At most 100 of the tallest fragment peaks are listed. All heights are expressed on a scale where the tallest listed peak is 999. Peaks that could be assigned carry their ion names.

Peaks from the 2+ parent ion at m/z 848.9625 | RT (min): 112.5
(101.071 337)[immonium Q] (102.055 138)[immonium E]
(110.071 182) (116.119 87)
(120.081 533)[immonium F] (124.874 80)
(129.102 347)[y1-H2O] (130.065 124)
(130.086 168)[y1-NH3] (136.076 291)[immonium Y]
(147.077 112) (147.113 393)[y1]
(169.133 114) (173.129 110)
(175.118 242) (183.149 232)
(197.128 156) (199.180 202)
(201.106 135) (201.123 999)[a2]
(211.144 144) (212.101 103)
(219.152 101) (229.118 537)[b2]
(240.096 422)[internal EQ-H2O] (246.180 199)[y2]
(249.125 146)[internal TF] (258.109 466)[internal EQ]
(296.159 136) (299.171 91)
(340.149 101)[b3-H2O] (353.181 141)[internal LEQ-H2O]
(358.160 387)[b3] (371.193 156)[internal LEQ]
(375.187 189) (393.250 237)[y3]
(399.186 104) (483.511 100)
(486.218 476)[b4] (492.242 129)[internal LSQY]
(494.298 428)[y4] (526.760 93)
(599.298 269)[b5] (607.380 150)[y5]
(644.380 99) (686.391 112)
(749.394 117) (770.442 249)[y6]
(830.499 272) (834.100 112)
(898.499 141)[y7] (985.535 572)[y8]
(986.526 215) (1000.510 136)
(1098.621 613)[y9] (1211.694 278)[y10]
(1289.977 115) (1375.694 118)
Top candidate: DLEQILSQYITFVK [0.99]
Precursor error: +1.2 ppm
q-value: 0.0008
Protein match: Uridine-cytidine kinase 2 (UCK2, Q9BZX2)
Residues: 177-190
Protein's organism: Homo sapiens
Precursor neutral mass: 1695.910 Da
Order not shown by the fragments: D1-L2

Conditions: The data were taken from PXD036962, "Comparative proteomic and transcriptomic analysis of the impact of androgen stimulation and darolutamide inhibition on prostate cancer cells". Species: Homo sapiens. Sample conditions: strain: VCaP; material: prostate cancer cell line. Cleavage enzyme: trypsin. Instrument: Q Exactive Plus, HCD.